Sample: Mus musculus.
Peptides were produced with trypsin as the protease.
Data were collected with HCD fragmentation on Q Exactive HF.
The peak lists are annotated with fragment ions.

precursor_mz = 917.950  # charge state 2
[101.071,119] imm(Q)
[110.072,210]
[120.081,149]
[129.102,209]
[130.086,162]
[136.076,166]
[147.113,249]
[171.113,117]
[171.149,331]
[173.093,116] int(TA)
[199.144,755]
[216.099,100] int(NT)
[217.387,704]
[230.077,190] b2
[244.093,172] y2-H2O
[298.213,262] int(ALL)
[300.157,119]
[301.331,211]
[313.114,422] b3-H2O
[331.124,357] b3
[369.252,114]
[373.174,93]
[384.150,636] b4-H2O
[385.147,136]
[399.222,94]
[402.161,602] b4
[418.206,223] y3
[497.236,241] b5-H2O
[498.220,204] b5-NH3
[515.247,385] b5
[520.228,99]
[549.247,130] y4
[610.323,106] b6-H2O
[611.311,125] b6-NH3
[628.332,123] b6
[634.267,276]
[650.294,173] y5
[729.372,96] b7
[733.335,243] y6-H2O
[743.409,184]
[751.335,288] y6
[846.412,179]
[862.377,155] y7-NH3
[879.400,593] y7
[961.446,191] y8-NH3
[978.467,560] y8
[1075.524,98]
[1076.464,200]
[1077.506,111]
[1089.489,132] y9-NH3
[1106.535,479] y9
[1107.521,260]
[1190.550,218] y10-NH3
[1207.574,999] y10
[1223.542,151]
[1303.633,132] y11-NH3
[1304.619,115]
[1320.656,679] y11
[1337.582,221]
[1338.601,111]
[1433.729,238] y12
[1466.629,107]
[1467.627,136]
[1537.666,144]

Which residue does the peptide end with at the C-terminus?
Asparagine [N].

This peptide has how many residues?
16 residues long.

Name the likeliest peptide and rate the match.
DNTALLTQVQTTMREN - high

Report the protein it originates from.
Dynactin subunit 2 (Dctn2, Q99KJ8), residues 367 to 382.

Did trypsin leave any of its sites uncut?
1, on the C-terminal side of R14.